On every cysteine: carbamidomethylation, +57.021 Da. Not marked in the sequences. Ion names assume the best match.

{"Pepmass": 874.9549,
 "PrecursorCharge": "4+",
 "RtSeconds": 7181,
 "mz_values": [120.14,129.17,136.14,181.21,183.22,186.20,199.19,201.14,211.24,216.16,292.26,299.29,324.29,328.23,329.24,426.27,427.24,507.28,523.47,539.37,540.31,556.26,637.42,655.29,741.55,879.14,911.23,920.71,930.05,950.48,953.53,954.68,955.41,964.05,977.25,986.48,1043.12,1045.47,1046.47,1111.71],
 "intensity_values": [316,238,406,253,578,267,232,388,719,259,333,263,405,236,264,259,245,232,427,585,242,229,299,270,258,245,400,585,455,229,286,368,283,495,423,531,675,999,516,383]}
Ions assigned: 1045.47 [y10]; 523.47 [y10^2+]; 292.26 [b2 +YQ]; 129.17 [y1-18]; 507.28 [y5 or b4]; 955.41 [b18-17^2+ or b18-18^2+]; 964.05 [b18^2+ or y28^3+]; 136.14 [Imm-Y]; 1046.47 [y10 iso1]
Proposed peptide: YQNTTAEVQSHAHGLMGTILSLVPTNIIASMAK
Est. probability: 0.60

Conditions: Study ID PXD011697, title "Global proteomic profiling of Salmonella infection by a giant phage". The sample under study is from Salmonella phage SPN3US. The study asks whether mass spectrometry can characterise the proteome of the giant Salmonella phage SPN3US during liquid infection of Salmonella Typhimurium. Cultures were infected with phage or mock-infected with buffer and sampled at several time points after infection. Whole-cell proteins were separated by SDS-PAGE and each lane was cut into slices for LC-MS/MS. Recorded for this sample: material: cells; medium: M9CA medium with glucose. The digestion used trypsin. Run on Orbitrap Fusion Lumos. The fragment scans are low resolution (about ±0.5 m/z).